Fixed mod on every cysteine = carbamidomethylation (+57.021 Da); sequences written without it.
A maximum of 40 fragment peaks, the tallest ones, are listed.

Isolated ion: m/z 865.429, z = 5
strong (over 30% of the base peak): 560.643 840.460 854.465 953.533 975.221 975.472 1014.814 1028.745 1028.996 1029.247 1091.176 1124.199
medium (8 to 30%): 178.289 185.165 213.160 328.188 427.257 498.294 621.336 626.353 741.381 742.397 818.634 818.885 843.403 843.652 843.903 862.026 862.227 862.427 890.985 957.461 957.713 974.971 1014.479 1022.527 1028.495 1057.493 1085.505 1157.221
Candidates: {"LVDVAQDLVVTE[Methyl]DDCGTHEGIMMTPVIEGGDVKEPLRDR": "speculative, 15%", "LVDVAQDLVVTEDDCGTHE[Methyl]GIMMTPVIEGGDVKEPLRDR": "speculative, 10%", "LVDVAQDLVVTED[Methyl]DCGTHEGIMMTPVIEGGDVKEPLRDR": "speculative, 5%", "LVDVAQDLVVTEDD[Methyl]CGTHEGIMMTPVIEGGDVKEPLRDR": "speculative, 5%"}
The peaks do not settle the modification site.
Peak identities under the best match:
185.165: a(2)
213.160: b(2)
328.188: b(3)
427.257: b(4)
498.294: b(5)
560.643: y(15)^3+
621.336: y(11)^2+
626.353: b(6)
741.381: b(7)
742.397: y(13)^2+
840.460: y(15)^2+
854.465: b(8)
862.026: p-17^5+
862.227: p-17^5+ 13C
862.427: p-17^5+ 13C2
890.985: y(16)^2+
953.533: b(9)
1057.493: y(28)^3+
1091.176: y(29)^3+
1124.199: y(30)^3+
1157.221: y(31)^3+

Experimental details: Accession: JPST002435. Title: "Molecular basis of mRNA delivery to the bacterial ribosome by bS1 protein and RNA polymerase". Taxonomy: Escherichia coli. The sample: fraction: peptide SEC fraction 5. Protease for the digest: trypsin. The peptide ions were fragmented by HCD; the mass spectrometer was Orbitrap Fusion Lumos.